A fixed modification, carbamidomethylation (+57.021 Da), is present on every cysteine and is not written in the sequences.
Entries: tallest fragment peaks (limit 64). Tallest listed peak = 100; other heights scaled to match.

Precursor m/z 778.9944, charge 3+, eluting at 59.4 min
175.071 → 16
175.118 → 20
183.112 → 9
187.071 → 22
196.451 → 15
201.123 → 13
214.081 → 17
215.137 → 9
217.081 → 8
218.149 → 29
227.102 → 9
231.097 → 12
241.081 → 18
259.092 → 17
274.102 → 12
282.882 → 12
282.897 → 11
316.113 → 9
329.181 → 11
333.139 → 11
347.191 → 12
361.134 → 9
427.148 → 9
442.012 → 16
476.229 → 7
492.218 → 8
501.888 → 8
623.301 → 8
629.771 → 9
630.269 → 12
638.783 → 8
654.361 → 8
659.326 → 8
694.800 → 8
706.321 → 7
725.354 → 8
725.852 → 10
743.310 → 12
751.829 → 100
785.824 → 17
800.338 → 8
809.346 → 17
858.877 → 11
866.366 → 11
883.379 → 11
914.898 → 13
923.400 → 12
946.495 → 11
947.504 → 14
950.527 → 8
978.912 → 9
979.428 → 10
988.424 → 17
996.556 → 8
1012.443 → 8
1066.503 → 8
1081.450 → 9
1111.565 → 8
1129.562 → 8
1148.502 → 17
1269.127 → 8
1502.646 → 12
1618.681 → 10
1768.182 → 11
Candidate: SSGEEEVDPEQHQEMFEEAK
Reliability: 0.99
Other possibilities: none
Precursor error: +0.8 ppm
Protein match: LRR binding FLII interacting protein 1 (LRRFIP1, A0A671VB21)
Protein positions: 599-618
Taxon: Sparus aurata
Order not fixed by the main ion series: G3-E4, P9-E10, H12-Q13, E14-M15, A19-K20
Annotation:
  175.071 b2
  187.071 internal GE
  201.123 y2-NH3
  214.081 b3-H2O
  218.149 y2
  227.102 internal PE
  231.097 internal EE-CO
  241.081 internal EE-H2O
  259.092 internal EE
  274.102 internal SGE
  316.113 internal GEE
  329.181 y3-H2O
  333.139 a4
  347.191 y3
  361.134 b4
  476.229 y4
  492.218 internal PEQH
  623.301 y5
  629.771 y10-H2O 2+
  630.269 y10-NH3 2+
  638.783 y10 2+
  743.310 y12-NH3 2+
  751.829 y12 2+
  800.338 y13-H2O 2+
  809.346 y13 2+
  858.877 y14 2+
  883.379 y7
  923.400 y15 2+
  978.912 y16-H2O 2+
  1148.502 y9
  1502.646 y12

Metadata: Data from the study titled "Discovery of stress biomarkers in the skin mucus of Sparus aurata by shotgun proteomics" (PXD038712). The analysed material came from Sparus aurata. The sample: material: skin mucus; treatment: hypoxia. Cleavage enzyme: trypsin. Instrument of acquisition: Q Exactive.